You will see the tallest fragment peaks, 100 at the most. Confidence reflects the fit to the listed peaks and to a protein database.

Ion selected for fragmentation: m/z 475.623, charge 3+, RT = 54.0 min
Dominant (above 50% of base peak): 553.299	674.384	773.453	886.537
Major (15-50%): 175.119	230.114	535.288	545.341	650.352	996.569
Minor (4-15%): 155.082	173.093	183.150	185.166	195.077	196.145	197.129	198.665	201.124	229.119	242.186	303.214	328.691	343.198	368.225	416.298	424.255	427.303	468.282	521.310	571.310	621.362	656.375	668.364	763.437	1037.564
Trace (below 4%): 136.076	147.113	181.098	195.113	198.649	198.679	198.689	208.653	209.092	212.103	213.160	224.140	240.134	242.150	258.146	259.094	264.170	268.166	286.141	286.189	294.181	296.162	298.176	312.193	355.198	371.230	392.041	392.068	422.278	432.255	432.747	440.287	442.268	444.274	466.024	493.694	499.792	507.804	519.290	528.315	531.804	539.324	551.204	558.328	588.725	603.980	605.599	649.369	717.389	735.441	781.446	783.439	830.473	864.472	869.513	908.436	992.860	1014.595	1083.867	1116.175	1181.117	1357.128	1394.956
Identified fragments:
m/z 147.113: y_1
m/z 539.324: y_4
m/z 1014.595: y_8
m/z 507.804: y_8^2+
m/z 558.328: y_9^2+
m/z 656.375: y_11^2+
m/z 213.160: b_2
m/z 886.537: b_8
m/z 1037.564: b_9
m/z 519.290: b_9^2+
m/z 521.310: y_4-H2O
m/z 869.513: b_8-NH3
m/z 185.166: a_2
Putative IDs:
* IVPTSFLKEIKK and a sodium ion in place of a proton (+21.982 Da), position not fixed by the fragments [0.90]
Protein: aminomethyltransferase (gcvT, S5ZVJ4)

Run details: The sample: organism: Treponema phagedenis; material: cell pellet. The sample was digested using trypsin. The instrument was Q Exactive.